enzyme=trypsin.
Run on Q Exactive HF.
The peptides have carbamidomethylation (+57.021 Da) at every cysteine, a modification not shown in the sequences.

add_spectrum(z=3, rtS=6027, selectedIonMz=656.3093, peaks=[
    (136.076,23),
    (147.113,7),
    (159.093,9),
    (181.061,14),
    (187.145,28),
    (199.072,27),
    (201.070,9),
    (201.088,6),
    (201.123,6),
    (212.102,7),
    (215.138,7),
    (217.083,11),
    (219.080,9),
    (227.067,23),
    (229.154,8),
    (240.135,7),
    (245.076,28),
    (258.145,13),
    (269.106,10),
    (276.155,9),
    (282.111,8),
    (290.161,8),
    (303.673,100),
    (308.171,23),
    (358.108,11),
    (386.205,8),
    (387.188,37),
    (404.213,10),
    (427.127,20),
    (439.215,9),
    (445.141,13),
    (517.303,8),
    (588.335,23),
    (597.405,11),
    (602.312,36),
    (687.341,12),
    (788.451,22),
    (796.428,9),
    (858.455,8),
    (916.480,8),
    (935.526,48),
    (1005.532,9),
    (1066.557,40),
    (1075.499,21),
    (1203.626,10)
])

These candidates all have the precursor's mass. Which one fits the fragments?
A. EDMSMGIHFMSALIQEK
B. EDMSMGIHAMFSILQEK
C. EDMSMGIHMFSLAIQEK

C, namely EDMSMGIHMFSLAIQEK. Matched b and y ions: 9 for A, 8 for B and 11 for C.

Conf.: 0.99
Fragment assignments: 147.113 [y1] | 201.070 [internal-MS-H2O] | 201.123 [internal-SL] | 217.083 [a2] | 219.080 [internal-MS] | 227.067 [b2-H2O] | 245.076 [b2] | 258.145 [y2-H2O] | 269.106 [internal-HM] | 276.155 [y2] | 308.171 [internal-GIH] | 358.108 [b3-H2O] | 386.205 [y3-H2O] | 387.188 [y3-NH3] | 404.213 [y3] | 439.215 [internal-MGIH] | 445.141 [b4-H2O] | 517.303 [y4] | 588.335 [y5] | 602.312 [y10^2] | 788.451 [y7] | 935.526 [y8] | 1066.557 [y9] | 1203.626 [y10]